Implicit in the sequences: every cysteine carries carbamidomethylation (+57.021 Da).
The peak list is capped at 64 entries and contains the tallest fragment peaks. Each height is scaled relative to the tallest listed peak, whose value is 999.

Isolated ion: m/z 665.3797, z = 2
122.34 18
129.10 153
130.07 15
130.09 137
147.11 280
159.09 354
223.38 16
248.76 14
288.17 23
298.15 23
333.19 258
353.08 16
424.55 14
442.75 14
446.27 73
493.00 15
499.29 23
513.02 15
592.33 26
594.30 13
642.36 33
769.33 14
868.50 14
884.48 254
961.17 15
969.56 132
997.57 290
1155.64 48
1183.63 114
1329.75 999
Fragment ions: 147.11 is y1 +K, 333.19 is y2 +W, 446.27 is y3 +L, 642.36 is b5, 884.48 is b7 +LE, 442.75 is b7^2, 997.57 is b8 +L, 499.29 is b8^2, 1183.63 is b9 +W, 592.33 is b9^2, 129.10 is y1-H2O, 130.09 is y1-NH3, 1155.64 is y9-H2O, 1329.75 is precursor, 159.09 is Imm-W
Likeliest peptide: RKVEELELWK
Reliability: 90%
Molecular formula: C61H100N16O17
Calculated mass: 1328.7452 Da
Precursor error: -0.3 ppm
Backbone bonds with an ion: 4 of 9
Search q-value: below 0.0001
Precursor neutral mass: 1328.745 Da

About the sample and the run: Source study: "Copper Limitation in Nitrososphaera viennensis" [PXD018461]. Species of origin: Nitrososphaera viennensis EN76. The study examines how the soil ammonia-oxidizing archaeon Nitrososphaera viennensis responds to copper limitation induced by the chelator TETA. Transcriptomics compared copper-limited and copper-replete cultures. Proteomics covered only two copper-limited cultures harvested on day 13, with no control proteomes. Proteolysis: trypsin. The instrument was Q Exactive Plus. Processing: isotope clusters collapsed and converted to charge 1; other peaks left as measured.